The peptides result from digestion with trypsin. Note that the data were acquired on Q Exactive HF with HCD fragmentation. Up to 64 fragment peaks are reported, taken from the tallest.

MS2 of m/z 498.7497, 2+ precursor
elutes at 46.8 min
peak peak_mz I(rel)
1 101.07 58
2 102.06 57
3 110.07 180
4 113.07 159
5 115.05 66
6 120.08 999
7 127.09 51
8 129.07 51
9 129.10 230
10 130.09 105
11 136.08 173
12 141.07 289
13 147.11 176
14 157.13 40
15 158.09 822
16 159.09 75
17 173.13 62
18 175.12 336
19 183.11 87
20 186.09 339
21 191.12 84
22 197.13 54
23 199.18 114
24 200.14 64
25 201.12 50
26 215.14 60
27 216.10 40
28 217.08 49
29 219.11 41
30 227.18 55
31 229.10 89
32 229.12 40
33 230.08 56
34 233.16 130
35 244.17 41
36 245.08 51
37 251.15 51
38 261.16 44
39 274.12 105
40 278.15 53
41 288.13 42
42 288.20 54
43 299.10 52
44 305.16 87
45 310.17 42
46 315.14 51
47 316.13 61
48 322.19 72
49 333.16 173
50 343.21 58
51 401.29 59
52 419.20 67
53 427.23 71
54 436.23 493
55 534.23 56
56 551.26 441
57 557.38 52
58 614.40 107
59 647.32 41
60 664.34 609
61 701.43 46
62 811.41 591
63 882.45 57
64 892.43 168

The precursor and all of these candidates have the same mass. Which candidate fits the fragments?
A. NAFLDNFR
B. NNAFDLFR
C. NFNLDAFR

NAFLDNFR, candidate A. The b and y ions that match come to 9 for A, 4 for B and 3 for C.

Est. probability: 99%
Peak labels:
imm(F) 120.08
a(2) 158.09
y(1) 175.12
b(2) 186.09
internal AF-CO 191.12
internal LD-CO 201.12
internal AF 219.11
internal LD 229.12
internal DN 230.08
internal FL-CO 233.16
internal FL 261.16
a(3) 305.16
b(3)-H2O 315.14
b(3)-NH3 316.13
y(2) 322.19
b(3) 333.16
y(3)-NH3 419.20
y(3) 436.23
y(4)-NH3 534.23
y(4) 551.26
y(5)-NH3 647.32
y(5) 664.34
y(6) 811.41
y(7) 882.45